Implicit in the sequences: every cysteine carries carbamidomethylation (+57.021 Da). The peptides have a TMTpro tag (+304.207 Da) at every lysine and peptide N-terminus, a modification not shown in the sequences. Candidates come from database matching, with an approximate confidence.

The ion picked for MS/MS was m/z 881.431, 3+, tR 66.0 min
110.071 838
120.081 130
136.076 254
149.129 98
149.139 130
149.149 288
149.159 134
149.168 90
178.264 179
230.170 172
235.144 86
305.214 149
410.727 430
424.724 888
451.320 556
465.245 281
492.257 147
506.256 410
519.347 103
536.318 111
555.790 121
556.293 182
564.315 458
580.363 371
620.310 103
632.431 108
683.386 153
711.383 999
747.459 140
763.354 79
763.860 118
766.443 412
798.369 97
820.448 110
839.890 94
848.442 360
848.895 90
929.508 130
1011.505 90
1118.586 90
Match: CVFHYVENGDSTYWEK
Estimated confidence: 99%
Chemical formula: C108[13C]14H174N24[15N]4O35S | Calculated mass: 2641.2768 Da | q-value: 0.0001 | Protein: Complement factor H-related 2 (Cfhr2, Q4LDF6) | Protein's organism: Mus musculus
Matched peaks: 451.320 y1 | 580.363 y2 | 766.443 y3 | 929.508 y4 | 465.245 b1 | 564.315 b2 | 711.383 b3 | 848.442 b4 | 424.724 b4²⁺ | 1011.505 b5 | 506.256 b5²⁺ | 555.790 b6²⁺ | 620.310 b7²⁺ | 763.354 b10²⁺ | 536.318 a2 | 683.386 a3 | 820.448 a4 | 110.071 immonium H | 120.081 immonium F | 136.076 immonium Y | 305.214 cleaved tag | 763.860 b10²⁺ M+1

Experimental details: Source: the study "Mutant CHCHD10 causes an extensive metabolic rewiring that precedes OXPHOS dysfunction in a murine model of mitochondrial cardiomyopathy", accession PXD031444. The specimen is from Mus musculus. Experimental condition: material: heart. Digested with trypsin. How were the spectra acquired? On Orbitrap Fusion Lumos, using HCD.